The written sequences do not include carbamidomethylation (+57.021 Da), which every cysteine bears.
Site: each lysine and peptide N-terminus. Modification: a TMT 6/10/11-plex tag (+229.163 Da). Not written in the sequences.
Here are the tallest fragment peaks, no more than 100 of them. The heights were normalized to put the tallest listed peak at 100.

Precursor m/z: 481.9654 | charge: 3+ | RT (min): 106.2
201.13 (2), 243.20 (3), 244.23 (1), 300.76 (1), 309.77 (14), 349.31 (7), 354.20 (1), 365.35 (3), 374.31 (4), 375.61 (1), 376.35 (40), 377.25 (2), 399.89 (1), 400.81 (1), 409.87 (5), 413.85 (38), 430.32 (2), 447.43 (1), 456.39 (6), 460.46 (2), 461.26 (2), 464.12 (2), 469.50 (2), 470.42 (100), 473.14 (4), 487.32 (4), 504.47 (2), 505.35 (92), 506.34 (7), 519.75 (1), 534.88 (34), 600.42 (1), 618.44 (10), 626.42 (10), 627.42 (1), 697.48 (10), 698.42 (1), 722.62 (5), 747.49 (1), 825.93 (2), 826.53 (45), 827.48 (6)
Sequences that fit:
1) SLPVAEIEK, 99%
Share of listed intensity explained: 91%
Bonds covered: 5 of 8
Source protein: ADP-ribosylation factor-like protein 4C (ARL4C, P56559)
Taxon: Homo sapiens
Neutral mass: 1442.874 Da
Residues whose order the peaks leave open: S1-V4
Peak assignments: 309.77 = y3^2, 349.31 = b5^2, 365.35 = y4-H2O^2, 374.31 = y4^2, 376.35 = y1, 377.25 = y1 isotope, 409.87 = y5^2, 413.85 = b6^2, 470.42 = b7^2, 487.32 = y2-H2O, 505.35 = y2, 506.34 = y2 isotope, 534.88 = b8^2, 618.44 = y3, 626.42 = b4, 627.42 = b4 isotope, 697.48 = b5, 698.42 = b5 isotope, 747.49 = y4, 826.53 = b6, 827.48 = b6 isotope

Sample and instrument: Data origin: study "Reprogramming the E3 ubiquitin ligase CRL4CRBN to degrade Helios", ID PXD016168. Sample from Homo sapiens. Recorded for this sample: run type: fraction series; strain: Jurkat; material: cells; health: T-cell acute lymphoblastic leukemia cell line; time: 4 hours; tmt channels: vehicle (DMSO) x3, ALV1 1 µM, ALV2 1 µM; fraction: 22. The protein sample was treated with trypsin for digestion. Mass spectrometer Orbitrap Fusion Lumos, fragmentation CID. Fragment tolerance: 0.5 m/z.